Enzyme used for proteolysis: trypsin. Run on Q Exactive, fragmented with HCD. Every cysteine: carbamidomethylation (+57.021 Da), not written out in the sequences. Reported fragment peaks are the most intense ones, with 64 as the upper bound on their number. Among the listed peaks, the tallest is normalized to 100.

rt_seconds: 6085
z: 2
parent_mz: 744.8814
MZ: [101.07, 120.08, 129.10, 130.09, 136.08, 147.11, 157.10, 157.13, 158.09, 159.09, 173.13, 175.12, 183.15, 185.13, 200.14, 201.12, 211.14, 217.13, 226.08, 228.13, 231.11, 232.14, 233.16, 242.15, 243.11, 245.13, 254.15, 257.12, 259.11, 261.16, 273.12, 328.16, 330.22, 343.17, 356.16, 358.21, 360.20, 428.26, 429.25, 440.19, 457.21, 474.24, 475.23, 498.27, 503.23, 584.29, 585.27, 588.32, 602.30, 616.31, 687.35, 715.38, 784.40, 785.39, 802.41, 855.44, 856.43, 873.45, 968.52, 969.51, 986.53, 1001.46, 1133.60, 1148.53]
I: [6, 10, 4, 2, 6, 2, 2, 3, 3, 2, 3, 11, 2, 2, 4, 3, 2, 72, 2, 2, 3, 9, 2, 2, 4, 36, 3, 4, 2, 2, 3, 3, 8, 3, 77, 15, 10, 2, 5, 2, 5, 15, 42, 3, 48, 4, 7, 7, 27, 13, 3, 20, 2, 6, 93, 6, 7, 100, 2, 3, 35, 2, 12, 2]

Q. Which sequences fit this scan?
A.
1. (pyro)-QFPFLASIQNQGR - 99%

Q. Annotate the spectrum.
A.
* 175.12 = y1
* 232.14 = y2
* 360.20 = y3
* 474.24 = y4
* 602.30 = y5
* 715.38 = y6
* 802.41 = y7
* 873.45 = y8
* 986.53 = y9
* 1133.60 = y10
* 259.11 = b2
* 356.16 = b3
* 503.23 = b4
* 616.31 = b5
* 687.35 = b6
* 158.09 = y1-NH3
* 343.17 = y3-NH3
* 457.21 = y4-NH3
* 585.27 = y5-NH3
* 784.40 = y7-H2O
* 785.39 = y7-NH3
* 855.44 = y8-H2O
* 856.43 = y8-NH3
* 968.52 = y9-H2O
* 969.51 = y9-NH3
* 231.11 = a2
* 328.16 = a3
* 475.23 = a4
* 588.32 = a5
* 157.13 = internal LA-CO
* 173.13 = internal SI-CO
* 185.13 = internal LA
* 201.12 = internal SI
* 217.13 = internal FP-CO
* 233.16 = internal FL-CO
* 242.15 = internal IQ
* 243.11 = internal QN
* 245.13 = internal FP
* 261.16 = internal FL
* 358.21 = internal PFL
* 429.25 = internal PFLA
* 101.07 = immonium Q
* 120.08 = immonium F

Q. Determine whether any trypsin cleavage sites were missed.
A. Zero.

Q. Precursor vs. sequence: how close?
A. Calculated m/z: 744.8833; error: -2.6 ppm.